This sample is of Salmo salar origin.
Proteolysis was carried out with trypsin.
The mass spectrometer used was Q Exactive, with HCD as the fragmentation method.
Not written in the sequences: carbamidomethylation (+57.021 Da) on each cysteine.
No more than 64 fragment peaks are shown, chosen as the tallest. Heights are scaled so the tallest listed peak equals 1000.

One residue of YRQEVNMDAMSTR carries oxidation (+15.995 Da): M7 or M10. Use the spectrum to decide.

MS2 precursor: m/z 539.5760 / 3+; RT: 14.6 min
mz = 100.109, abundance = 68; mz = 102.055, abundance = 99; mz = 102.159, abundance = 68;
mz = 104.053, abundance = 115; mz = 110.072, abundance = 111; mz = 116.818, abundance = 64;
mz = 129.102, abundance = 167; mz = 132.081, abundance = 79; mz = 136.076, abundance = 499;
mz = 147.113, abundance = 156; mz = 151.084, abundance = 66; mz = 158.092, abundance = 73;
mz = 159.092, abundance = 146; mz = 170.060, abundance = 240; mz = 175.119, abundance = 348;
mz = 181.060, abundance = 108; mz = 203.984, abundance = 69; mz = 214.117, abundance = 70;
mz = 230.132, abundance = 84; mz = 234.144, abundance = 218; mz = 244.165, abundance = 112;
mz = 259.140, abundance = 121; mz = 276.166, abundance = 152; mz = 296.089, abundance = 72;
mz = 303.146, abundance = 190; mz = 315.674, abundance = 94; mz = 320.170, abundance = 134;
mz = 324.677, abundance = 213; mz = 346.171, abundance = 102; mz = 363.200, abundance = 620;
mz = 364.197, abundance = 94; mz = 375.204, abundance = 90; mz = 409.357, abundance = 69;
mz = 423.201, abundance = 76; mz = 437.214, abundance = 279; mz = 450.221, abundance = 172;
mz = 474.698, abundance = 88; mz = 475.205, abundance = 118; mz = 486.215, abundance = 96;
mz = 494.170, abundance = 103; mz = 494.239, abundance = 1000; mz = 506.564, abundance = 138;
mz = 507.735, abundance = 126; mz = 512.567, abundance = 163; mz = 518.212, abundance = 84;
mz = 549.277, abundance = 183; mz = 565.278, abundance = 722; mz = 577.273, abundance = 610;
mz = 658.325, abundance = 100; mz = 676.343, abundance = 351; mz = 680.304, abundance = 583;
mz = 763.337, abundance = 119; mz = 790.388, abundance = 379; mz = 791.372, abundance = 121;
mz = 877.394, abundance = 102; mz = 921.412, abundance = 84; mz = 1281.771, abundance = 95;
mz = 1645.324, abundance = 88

So it is M7: YRQEVNM[+15.9949]DAMSTR. Fits M7, not M10: y4 at 494.239, y5 at 565.278 and y6 at 680.304.

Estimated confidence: very strong
Identified fragments:
ion	m/z
y1	175.119
y2	276.166
y3	363.200
y4	494.239
y5	565.278
y6	680.304
b2	320.170
b4	577.273
b5	676.343
b6	790.388
y1-NH3	158.092
y2-NH3	259.140
y3-NH3	346.171
y7-CH4SO	763.337
b2-NH3	303.146
b5-H2O	658.325
b8-NH3(2+)	518.212
a4	549.277
internal VN	214.117
imm(E)	102.055
imm(M)	104.053
imm(Y)	136.076